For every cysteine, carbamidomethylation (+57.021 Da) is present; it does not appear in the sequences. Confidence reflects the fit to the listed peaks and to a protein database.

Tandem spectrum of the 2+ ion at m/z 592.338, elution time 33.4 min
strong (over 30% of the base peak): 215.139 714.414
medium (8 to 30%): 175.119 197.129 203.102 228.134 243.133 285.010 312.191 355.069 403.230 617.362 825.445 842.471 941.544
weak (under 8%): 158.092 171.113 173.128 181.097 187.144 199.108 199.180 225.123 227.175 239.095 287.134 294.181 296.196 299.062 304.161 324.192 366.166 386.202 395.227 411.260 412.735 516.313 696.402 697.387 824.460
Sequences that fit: {"EIVQPTIVER": 0.99}
Elemental formula: C52H90N14O17; Cleavages seen: 8 of 9; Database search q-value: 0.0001; From protein: Methylenetetrahydrofolate reductase 1 (MMYC01_204394, A0A175W7M4); Protein positions: 514-523; Precursor neutral mass: 1182.661 Da; Order not shown by the fragments: E1-I2
Explained peaks: {"158.09": "y1-NH3+", "171.11": "internal PT-CO", "175.12": "y1+", "181.10": "internal PT-H2O", "199.11": "internal PT", "215.14": "a2+", "225.12": "b2-H2O+", "228.13": "internal VQ", "243.13": "b2+", "287.13": "y2-NH3+", "294.18": "internal PTI-H2O", "304.16": "y2+", "312.19": "internal PTI", "324.19": "b3-H2O+", "386.20": "y3-NH3+", "403.23": "y3+", "411.26": "internal PTIV", "412.74": "y7-H2O++", "516.31": "y4+", "617.36": "y5+", "696.40": "y6-H2O+", "697.39": "y6-NH3+", "714.41": "y6+", "824.46": "y7-H2O+", "825.45": "y7-NH3+", "842.47": "y7+", "941.54": "y8+"}

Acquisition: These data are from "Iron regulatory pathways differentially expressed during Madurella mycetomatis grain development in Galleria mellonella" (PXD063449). Species sampled: Madurella mycetomatis. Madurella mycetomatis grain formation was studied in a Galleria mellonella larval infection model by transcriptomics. Experimental condition: strain: MM55; material: mycelia; treatment: iron limitation; time: 7 days; medium: iron-deplete yeast nitrogen base with glucose and glutamine, pH 6.5; extract: SDS lysate, FASP tryptic digest. Proteins were cut into peptides with trypsin. Fragmentation was carried out by HCD, with Q Exactive as the instrument.